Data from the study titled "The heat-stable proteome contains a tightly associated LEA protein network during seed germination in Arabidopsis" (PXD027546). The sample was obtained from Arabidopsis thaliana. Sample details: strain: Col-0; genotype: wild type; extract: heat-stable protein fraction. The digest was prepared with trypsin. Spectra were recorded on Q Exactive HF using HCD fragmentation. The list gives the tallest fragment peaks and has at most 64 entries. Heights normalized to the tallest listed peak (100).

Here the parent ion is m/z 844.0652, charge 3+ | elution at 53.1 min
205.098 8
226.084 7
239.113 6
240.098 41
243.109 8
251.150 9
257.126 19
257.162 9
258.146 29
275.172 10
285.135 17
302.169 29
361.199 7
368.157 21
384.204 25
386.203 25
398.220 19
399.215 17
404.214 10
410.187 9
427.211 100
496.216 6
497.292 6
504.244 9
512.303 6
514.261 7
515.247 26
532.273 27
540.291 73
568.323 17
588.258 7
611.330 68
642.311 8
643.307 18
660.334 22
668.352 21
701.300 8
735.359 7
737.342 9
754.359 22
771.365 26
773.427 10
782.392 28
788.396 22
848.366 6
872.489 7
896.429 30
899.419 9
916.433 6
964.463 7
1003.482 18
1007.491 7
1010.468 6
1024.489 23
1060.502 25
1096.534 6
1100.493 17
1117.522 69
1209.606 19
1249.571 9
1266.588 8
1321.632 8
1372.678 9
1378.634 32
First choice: (+43.01)-VFHLAGNNQQGGFGGSQQQQEQK
Match probability: 90%
Lower-ranked matches: none found
PTMs: carbamylation on the N-terminus
Precursor mass error: -0.3 ppm
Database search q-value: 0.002
Neutral mass: 2529.174 Da
Residues the ladder does not order: V1-H3, Q22-K23
Fragment matches:
  205.098 int(GF)
  243.109 int(NQ)
  251.150 int(HL)
  257.126 int(QQ)
  257.162 y(2)-H2O
  258.146 y(2)-NH3
  275.172 y(2)
  285.135 int(FH)
  386.203 y(3)-H2O
  398.220 int(FHL)
  399.215 a(3)
  404.214 y(3)
  427.211 b(3)
  504.244 b(9)-NH3(2+)
  514.261 y(4)-H2O
  515.247 y(4)-NH3
  532.273 y(4)
  540.291 b(4)
  611.330 b(5)
  642.311 y(5)-H2O
  643.307 y(5)-NH3
  660.334 y(5)
  668.352 b(6)
  771.365 y(6)-NH3
  782.392 b(7)
  788.396 y(6)
  896.429 b(8)
  899.419 y(7)-NH3
  916.433 y(7)
  1003.482 y(8)
  1024.489 b(9)
  1060.502 y(9)
  1100.493 y(10)-NH3
  1117.522 y(10)
  1249.571 b(12)-NH3
  1266.588 b(12)
  1321.632 y(12)
  1378.634 y(13)